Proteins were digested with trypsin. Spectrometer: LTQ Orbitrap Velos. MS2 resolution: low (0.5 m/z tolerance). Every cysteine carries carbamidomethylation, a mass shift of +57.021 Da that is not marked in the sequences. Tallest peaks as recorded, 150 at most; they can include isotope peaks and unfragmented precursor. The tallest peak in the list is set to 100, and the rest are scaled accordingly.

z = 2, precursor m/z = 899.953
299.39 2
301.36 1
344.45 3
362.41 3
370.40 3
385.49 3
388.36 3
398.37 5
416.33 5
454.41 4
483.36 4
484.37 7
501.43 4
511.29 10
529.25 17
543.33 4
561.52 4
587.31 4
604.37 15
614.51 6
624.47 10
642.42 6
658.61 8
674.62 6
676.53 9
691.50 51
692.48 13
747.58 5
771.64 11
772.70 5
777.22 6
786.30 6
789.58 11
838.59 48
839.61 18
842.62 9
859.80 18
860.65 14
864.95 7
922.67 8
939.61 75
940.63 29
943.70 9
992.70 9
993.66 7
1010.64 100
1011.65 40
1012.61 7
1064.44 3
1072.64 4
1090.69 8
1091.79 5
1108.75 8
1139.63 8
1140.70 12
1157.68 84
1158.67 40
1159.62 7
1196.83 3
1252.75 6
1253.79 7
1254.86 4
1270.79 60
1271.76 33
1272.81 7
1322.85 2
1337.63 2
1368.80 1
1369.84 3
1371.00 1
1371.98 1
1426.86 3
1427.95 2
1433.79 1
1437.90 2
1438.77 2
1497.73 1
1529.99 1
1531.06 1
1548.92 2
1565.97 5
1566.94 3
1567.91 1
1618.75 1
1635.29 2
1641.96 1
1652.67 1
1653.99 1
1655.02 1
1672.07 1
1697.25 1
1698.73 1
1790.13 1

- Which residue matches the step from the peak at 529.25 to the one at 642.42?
  Subtraction gives 113.17, which matches the residue mass of leucine or isoleucine (L/I) (113.08).

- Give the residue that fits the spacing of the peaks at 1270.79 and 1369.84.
  The two peaks differ by 99.05; this matches valine (V), residue mass 99.07.

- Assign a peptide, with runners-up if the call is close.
  IDGSGVLFATFSNQQSK
ID confidence: near certain

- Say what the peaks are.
  y9 (1010.64), y10 (1157.68), y8 (939.61), y11 (1270.79), y6 (691.50), y7 (838.59), y10 iso1 (1158.67), y9 iso1 (1011.65), y11 iso1 (1271.76), y8 iso1 (940.63), y7 iso1 (839.61), b6 (529.25), y5 (604.37), y6 iso1 (692.48), y10-NH3 (1140.70), b8-H2O (771.64), b8 (789.58), b7-H2O (624.47), b6-H2O (511.29), y12-H2O++ (676.53), b9-H2O (842.62), y9-H2O (992.70), b10-H2O (943.70), y10-H2O (1139.63), b11 (1108.75), b11-H2O (1090.69), y11-NH3 (1253.79), b7 (642.42), a7 (614.51), y11-H2O (1252.75), b8-H2O iso1 (772.70), b11-H2O iso1 (1091.79), b15 (1565.97), a6 (501.43), y11-NH3 iso1 (1254.86), y12 (1369.84), y13 (1426.86), y3-H2O (344.45), y3 (362.41), b15 iso1 (1566.94), y13 iso1 (1427.95), b14 (1437.90), b14 iso1 (1438.77), b15-NH3 (1548.92), y12 iso1 (1371.00)

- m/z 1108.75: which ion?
  It is b11 at m/z 1108.75: the first 11 residues (IDGSGVLFATF), charge 1+.

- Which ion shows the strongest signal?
  The ion observed at m/z 1010.64 is y9. It represents the last 9 residues (ATFSNQQSK), charge 1+.

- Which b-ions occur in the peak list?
  b6, b7, b8, b11, b14 and b15.

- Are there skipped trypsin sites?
  None were missed.